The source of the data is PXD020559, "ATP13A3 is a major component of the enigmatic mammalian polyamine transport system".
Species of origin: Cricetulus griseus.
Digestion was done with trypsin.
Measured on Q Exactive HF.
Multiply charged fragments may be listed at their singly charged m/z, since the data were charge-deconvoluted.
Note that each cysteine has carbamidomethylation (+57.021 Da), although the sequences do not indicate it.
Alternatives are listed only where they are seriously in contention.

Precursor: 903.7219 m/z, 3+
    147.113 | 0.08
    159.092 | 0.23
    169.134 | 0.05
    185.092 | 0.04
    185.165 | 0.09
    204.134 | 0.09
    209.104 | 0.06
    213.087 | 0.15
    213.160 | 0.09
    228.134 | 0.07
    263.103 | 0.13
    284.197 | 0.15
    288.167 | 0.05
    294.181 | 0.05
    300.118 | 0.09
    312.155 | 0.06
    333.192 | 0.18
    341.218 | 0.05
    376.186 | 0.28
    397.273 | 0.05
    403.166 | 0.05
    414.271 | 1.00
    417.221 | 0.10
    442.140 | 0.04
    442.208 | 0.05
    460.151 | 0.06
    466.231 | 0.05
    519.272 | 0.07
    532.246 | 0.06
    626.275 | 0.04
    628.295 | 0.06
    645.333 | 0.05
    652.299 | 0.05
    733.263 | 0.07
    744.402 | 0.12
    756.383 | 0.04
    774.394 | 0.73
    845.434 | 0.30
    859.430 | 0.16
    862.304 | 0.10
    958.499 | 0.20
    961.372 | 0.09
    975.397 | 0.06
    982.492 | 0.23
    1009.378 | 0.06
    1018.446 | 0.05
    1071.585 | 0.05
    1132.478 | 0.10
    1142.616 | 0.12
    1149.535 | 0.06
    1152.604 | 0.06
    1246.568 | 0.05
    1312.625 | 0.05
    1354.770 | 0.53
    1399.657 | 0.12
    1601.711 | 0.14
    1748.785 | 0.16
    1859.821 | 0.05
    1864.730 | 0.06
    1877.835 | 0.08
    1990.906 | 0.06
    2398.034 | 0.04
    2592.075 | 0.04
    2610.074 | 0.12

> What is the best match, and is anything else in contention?
VPDSCCLEFSDSCGLHAPGTWWK
Confidence: 99%

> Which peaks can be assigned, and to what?
147.11 = y1 | 159.09 = W immonium | 169.13 = a2 | 300.12 = internal PDS | 312.16 = b3 | 333.19 = y2 | 403.17 = internal CLE | 442.21 = internal PGTW | 460.15 = internal PDSC | 519.27 = y3 | 733.26 = internal PDSCCL | 756.38 = y6-H2O | 774.39 = y6 | 845.43 = y7 | 961.37 = b8 | 982.49 = y8 | 1152.60 = y10 | 1312.63 = y11 | 1399.66 = y12 | 1601.71 = y14 | 1748.79 = y15 | 1859.82 = y16-H2O | 1864.73 = b16 | 1877.84 = y16 | 1990.91 = y17 | 2592.08 = y22-H2O | 2610.07 = y22